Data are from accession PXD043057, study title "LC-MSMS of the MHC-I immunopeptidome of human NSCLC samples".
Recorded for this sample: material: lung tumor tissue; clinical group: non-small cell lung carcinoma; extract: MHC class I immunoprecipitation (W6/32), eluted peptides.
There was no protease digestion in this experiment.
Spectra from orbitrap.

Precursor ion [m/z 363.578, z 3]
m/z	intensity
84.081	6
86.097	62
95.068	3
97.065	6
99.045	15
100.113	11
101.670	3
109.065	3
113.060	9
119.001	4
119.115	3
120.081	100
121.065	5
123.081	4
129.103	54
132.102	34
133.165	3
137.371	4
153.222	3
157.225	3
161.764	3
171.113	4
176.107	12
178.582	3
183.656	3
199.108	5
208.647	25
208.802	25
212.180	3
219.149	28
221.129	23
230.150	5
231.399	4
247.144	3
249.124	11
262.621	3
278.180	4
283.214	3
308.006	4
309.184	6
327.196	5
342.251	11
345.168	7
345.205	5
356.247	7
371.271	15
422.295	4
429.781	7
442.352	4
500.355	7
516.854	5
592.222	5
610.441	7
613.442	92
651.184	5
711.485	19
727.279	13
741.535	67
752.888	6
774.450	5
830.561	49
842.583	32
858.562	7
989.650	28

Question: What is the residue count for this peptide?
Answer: Residue count: 9.

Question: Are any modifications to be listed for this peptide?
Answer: None to report.

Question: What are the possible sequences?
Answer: VFTKIRLVL, 99%

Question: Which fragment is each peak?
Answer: 120.08 immonium F, 613.44 y5, 741.54 y6, 86.10 immonium L/I, 830.56 a7, 132.10 y1, 842.58 y7, 989.65 y8, 219.15 a2, 221.13 int FT-CO, 371.27 y6++, 249.12 int FT, 429.78 b7++, 858.56 b7, 500.36 y4, 84.08 immonium K-NH3, 230.15 int TK, 247.14 b2

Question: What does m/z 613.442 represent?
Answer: Peak at m/z 613.442, assigned y5: the last 5 residues (IRLVL), charge 1+.

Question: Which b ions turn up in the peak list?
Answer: b2 and b7.

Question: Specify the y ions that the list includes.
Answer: y1, y4, y5, y6, y7 and y8.

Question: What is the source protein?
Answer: Centromere/kinetochore protein zw10 homolog (ZW10, O43264), residues 292 to 300.